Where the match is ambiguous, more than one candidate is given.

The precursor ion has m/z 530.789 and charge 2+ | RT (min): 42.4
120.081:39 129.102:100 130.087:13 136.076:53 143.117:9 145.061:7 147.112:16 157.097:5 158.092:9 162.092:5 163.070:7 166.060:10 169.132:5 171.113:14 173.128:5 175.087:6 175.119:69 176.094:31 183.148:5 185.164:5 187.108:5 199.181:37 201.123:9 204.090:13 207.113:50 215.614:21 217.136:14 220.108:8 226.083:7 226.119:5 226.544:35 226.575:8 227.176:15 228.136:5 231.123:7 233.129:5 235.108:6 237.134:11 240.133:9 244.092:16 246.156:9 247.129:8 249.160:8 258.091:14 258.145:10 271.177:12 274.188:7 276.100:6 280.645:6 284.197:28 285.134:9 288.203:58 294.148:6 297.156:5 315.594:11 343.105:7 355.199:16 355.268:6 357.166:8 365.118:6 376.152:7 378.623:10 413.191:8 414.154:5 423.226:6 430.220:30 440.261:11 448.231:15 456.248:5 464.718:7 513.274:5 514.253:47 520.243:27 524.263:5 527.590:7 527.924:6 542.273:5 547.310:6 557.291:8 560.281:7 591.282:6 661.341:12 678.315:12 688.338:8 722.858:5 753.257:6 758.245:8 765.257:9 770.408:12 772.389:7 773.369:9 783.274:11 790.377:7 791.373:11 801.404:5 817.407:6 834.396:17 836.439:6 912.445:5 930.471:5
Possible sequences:
1. LLGVSAPEKM[Oxidation] (confidence 90%)
PTMs: oxidation on M10
Monoisotopic mass: 1059.5634 Da
Share of listed intensity explained: 12%
Bond coverage: 6 of 9
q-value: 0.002
Protein: Arginine--tRNA ligase (argS, H9UA12)
Position in protein: 533-542
Species: Fervidobacterium pennivorans
Measured neutral mass: 1059.563 Da
Peak annotations:
- 199.181: a2
- 227.176: b2
- 284.197: b3
- 294.148: y2
- 456.248: y4-CH4SO
- 520.243: y4
- 591.282: y5
- 678.315: y6
- 770.408: y8-CH4SO
- 834.396: y8

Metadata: Sampled organism(s): Fervidobacterium pennivorans DSM 9078. Sample details: strain: DSM 9078; genome: CP003260. Proteins were proteolysed with trypsin. Tandem mass spectra were obtained on Orbitrap Exploris 480.